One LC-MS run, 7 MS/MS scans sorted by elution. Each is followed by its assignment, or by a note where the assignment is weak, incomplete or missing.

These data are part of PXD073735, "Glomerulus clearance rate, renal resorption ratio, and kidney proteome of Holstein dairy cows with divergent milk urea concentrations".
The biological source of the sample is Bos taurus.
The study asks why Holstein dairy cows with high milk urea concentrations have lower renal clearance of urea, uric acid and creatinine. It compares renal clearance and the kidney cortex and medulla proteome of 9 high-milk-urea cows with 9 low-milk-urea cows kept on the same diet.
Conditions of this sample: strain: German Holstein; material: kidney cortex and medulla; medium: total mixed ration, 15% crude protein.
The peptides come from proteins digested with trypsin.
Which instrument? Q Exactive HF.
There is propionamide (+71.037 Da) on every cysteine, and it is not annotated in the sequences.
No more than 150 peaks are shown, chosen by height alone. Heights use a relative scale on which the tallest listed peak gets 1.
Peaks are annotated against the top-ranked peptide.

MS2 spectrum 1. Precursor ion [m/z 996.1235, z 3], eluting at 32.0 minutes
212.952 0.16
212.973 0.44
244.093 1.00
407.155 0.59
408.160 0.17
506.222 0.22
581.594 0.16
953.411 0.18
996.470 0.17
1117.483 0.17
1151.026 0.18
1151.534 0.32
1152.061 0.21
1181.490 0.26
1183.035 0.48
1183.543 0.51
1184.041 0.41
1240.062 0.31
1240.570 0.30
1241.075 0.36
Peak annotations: 244.093 is b2, 407.155 is b3, 408.160 is b3 iso1, 506.222 is b4, 1181.490 is y10, 1183.035 is y21^2, 1183.543 is y21^2 iso1, 1184.041 is y21^2 iso2, 1240.062 is y22^2, 1240.570 is y22^2 iso1, 1241.075 is y22^2 iso2
Likeliest peptide: DQYVNPNSQTTLGQEKPSEQETSEM[Oxidation]K via the M+2 peak
Probability: 0.60

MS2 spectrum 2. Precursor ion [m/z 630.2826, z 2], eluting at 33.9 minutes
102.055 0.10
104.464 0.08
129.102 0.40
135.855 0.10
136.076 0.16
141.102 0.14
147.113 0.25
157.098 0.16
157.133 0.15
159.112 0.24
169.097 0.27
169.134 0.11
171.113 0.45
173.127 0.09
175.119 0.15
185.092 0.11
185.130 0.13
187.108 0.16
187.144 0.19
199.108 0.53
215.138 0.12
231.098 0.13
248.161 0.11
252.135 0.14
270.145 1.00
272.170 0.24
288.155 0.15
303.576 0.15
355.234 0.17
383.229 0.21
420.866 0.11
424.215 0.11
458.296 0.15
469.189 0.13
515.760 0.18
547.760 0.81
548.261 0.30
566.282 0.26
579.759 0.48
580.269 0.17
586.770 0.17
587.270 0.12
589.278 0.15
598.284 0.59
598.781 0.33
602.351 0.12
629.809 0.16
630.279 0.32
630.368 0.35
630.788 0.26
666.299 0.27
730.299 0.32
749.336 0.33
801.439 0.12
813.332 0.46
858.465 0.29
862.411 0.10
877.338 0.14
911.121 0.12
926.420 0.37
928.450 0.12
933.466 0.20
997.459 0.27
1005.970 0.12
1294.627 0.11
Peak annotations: 171.113 is a2, 175.119 is y1, 199.108 is b2, 252.135 is b3-H2O, 270.145 is b3, 355.234 is a4, 383.229 is b4, 469.189 is y3, 547.760 is y9-CH4SO^2, 548.261 is y9-CH4SO^2 iso1, 579.759 is y9^2, 598.284 is parent-CH4SO^2, 598.781 is parent-CH4SO^2 iso1, 630.279 is parent^2, 730.299 is y5, 813.332 is y6-CH4SO, 877.338 is y6, 926.420 is y7-CH4SO, 997.459 is y8-CH4SO
Likeliest peptide: TPALM[Oxidation]NFMM[Dioxidation]R
Probability: 0.50
Other contenders: TPALM[Oxidation]NFM[Dioxidation]MR (prob. 0.40)

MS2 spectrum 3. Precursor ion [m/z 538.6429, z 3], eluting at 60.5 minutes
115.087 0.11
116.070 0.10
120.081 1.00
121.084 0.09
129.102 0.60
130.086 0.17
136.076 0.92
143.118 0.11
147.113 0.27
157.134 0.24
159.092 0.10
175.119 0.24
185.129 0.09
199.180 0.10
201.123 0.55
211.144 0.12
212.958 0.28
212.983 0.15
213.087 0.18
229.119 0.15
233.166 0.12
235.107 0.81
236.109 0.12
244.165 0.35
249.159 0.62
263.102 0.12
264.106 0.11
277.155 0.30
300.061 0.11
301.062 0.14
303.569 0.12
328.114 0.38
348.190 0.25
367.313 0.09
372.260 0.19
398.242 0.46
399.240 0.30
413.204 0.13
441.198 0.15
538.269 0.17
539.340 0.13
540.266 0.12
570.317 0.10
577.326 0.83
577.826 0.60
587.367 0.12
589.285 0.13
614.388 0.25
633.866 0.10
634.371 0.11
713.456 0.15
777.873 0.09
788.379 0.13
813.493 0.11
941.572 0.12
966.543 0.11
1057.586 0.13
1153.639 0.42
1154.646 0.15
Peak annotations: 129.102 is y1-H2O, 130.086 is y1-NH3, 136.076 is imm Y, 147.113 is y1, 244.165 is y2, 249.159 is a2, 277.155 is b2, 328.114 is internal-PDD, 348.190 is b3, 372.260 is y3, 441.198 is internal-LPDD, 540.266 is internal-PDDLV, 577.326 is y10^2, 577.826 is y10^2 iso1, 614.388 is y5, 633.866 is y11^2, 634.371 is y11^2 iso1, 713.456 is y6, 788.379 is b7, 941.572 is y8, 1153.639 is y10, 1154.646 is y10 iso1
Likeliest peptide: IYALPDDLVE[Methyl]VKPK
Probability: 0.90
Calculated monoisotopic mass: 1612.9076 Da
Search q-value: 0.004

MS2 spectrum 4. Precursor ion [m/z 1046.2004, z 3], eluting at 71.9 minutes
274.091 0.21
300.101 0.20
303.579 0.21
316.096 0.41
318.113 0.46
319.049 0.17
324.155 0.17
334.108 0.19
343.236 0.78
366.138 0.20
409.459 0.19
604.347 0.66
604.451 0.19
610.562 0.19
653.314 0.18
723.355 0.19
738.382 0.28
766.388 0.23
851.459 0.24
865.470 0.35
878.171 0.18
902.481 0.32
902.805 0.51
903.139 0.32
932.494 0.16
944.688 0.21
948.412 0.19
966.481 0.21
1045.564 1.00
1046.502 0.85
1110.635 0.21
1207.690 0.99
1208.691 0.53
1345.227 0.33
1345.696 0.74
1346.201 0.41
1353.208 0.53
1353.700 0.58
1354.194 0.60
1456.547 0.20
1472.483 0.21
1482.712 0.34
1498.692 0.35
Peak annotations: 300.101 is b3-H2O, 318.113 is b3, 324.155 is internal-PPE, 334.108 is internal-DM[Oxidation]A, 343.236 is y3, 604.347 is y11^2, 653.314 is internal-PPETEV, 1110.635 is y10, 1207.690 is y11, 1208.691 is y11 iso1, 1353.208 is y25^2, 1353.700 is y25^2 iso1, 1354.194 is y25^2 iso2
Likeliest peptide: EMGLPPETEAILDKDM[Oxidation]AAPPETEVIVPVK via the M+1 peak
Probability: 0.55

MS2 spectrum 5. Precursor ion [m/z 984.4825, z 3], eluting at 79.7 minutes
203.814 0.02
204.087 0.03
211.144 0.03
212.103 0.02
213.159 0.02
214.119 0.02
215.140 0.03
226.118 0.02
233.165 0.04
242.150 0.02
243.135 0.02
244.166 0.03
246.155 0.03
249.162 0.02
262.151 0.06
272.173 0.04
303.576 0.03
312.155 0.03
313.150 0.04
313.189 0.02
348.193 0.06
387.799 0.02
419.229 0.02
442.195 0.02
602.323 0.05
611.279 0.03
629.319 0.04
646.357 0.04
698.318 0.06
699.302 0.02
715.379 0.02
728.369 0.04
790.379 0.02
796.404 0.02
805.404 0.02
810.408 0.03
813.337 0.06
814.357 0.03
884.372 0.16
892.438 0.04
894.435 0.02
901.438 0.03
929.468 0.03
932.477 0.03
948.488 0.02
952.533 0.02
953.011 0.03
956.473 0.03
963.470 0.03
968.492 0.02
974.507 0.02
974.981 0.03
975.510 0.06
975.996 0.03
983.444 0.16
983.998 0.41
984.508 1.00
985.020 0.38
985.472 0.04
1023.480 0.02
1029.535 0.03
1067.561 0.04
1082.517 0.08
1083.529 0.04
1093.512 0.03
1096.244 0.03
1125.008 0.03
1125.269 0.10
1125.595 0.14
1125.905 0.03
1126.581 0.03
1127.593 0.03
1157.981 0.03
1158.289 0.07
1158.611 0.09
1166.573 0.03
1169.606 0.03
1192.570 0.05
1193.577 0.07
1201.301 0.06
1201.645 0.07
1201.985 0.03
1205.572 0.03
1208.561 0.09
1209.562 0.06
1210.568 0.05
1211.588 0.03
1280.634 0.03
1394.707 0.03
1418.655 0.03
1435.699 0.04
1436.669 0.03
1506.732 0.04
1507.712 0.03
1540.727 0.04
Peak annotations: 262.151 is y2, 611.279 is y5, 698.318 is y6, 805.404 is b15-H2O^2, 813.337 is y7, 884.372 is y8, 952.533 is b8, 975.510 is b18-H2O^2, 975.996 is b18-NH3^2, 1067.561 is b9, 1082.517 is y10, 1083.529 is y10 iso1, 1192.570 is y11-H2O, 1193.577 is b11-H2O, 1205.572 is b23-NH3^2, 1211.588 is b11, 1280.634 is b12-H2O, 1394.707 is b13-NH3
Likeliest peptide: EVLFLHVNDGSSLESLQVVADSSFDSR via the M+1 peak
Probability: 0.65
Other contenders: EVLFLHVNDGSSLESLQ[Deamidated]VVADSSFDSR (prob. 0.25)

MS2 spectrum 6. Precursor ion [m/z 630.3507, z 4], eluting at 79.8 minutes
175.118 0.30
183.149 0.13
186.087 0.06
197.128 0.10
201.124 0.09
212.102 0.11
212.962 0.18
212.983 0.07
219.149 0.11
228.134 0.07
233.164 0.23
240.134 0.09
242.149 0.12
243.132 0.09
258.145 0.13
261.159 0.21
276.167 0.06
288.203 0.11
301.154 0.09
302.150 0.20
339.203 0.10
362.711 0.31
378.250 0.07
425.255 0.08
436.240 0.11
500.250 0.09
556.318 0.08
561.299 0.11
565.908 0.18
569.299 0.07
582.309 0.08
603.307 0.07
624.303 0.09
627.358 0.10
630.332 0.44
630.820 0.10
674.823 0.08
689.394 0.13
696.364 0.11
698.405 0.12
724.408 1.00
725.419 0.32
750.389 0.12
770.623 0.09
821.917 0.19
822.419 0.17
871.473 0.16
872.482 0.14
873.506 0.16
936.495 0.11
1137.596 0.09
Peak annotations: 175.118 is y1, 240.134 is b3-H2O, 258.145 is b3, 339.203 is b4-H2O, 362.711 is y7^2, 436.240 is y8^2, 556.318 is y5, 627.358 is y6, 724.408 is y7, 871.473 is y8, 872.482 is y8 iso1
Likeliest peptide: AVSVGTAVHIIEELQVFPAGQPVR via the M+1 peak
Probability: 0.90
Calculated monoisotopic mass: 2516.3751 Da
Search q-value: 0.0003

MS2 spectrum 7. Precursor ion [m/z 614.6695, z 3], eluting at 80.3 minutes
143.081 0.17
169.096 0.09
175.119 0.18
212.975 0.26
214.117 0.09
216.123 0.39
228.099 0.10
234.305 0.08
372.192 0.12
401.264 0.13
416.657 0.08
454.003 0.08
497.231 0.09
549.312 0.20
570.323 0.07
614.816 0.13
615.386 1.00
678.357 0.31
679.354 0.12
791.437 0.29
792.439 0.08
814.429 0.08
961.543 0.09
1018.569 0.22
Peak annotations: 143.081 is b2, 169.096 is internal-AP, 175.119 is y1, 214.117 is b3, 497.231 is internal-PSPSGA, 549.312 is y4, 678.357 is y5, 791.437 is y6, 792.439 is y6 iso1, 814.429 is y16^2, 961.543 is y8, 1018.569 is y9
Likeliest peptide: AAAPSPSGAIGGLLEQFVR via the M+1 peak
Probability: 0.90
Calculated monoisotopic mass: 1839.9843 Da
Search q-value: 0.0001